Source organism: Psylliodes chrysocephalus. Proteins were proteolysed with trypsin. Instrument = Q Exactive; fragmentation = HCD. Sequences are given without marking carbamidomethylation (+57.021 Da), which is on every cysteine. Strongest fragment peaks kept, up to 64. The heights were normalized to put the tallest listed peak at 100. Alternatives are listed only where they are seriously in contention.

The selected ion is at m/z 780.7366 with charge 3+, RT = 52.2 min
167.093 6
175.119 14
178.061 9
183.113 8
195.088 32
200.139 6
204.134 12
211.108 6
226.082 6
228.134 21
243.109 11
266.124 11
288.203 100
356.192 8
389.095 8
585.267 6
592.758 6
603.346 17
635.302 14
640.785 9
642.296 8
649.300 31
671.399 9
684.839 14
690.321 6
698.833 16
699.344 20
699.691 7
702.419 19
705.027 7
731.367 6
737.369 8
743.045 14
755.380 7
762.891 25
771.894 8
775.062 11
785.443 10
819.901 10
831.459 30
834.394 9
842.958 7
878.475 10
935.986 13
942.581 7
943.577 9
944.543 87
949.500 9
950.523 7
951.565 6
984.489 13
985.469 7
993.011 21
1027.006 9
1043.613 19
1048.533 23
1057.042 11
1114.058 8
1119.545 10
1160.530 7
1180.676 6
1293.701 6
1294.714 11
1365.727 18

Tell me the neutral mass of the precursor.
Neutral mass = 3 × (m/z − 1.00728) = 2339.188 Da.

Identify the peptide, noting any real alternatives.
INQNDADKFNHVLEVTVDLR
Match probability: 99%

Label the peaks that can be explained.
175.12 (y1), 200.14 (a2), 211.11 (b2-NH3), 228.13 (b2), 243.11 (internal-NQ), 288.20 (y2), 356.19 (b3), 585.27 (b5), 603.35 (y5), 640.79 (b11-NH3^2+), 649.30 (b11^2+), 690.32 (b12-NH3^2+), 698.83 (b12^2+), 702.42 (y6), 705.03 (y18^3+), 743.05 (y19^3+), 755.38 (b13^2+), 775.06 (precursor-NH3^3+), 785.44 (y13^2+), 819.90 (b14^2+), 831.46 (y7), 842.96 (y14^2+), 878.48 (y15^2+), 935.99 (y16^2+), 944.54 (y8), 984.49 (y17-NH3^2+), 993.01 (y17^2+), 1027.01 (b18^2+), 1043.61 (y9), 1048.53 (y18-NH3^2+), 1057.04 (y18^2+), 1114.06 (y19^2+), 1160.53 (b10), 1180.68 (y10), 1294.71 (y11)